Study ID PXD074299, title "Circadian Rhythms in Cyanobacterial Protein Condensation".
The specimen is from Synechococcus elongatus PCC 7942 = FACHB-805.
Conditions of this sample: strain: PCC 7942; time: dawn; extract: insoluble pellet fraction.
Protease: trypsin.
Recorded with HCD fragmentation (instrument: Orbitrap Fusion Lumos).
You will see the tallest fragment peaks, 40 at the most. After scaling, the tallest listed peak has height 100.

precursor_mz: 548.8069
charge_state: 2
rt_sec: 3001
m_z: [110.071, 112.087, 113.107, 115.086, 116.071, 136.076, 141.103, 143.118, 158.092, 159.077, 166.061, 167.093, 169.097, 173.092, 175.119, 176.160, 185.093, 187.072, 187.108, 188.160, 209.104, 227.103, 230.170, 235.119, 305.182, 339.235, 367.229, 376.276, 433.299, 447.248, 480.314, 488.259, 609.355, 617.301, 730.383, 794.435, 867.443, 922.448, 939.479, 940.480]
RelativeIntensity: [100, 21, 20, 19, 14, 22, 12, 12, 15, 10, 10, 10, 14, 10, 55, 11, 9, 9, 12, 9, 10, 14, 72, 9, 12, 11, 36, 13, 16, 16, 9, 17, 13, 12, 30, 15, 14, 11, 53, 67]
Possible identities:
1. [TMT6plex]-HLEANQR (0.99)
Mods: a TMT 6/10/11-plex tag on the N-terminus | Formula: C43[13C]4H78N15[15N]O14 | Explained intensity: 48% | Backbone bonds with an ion: 5 of 6 | Protein match: Glucose-6-phosphate isomerase (pgi, Q31LL0) | Position in protein: 502-508
Interpreted peaks: 110.071 -> Imm-H, 230.170 -> cleaved tag, 175.119 -> y1, 367.229 -> b1, 730.383 -> y6, 112.087 -> Imm-R-NH3, 488.259 -> y4, 158.092 -> y1-NH3, 794.435 -> b5, 609.355 -> b3, 617.301 -> y5, 339.235 -> a1, 480.314 -> b2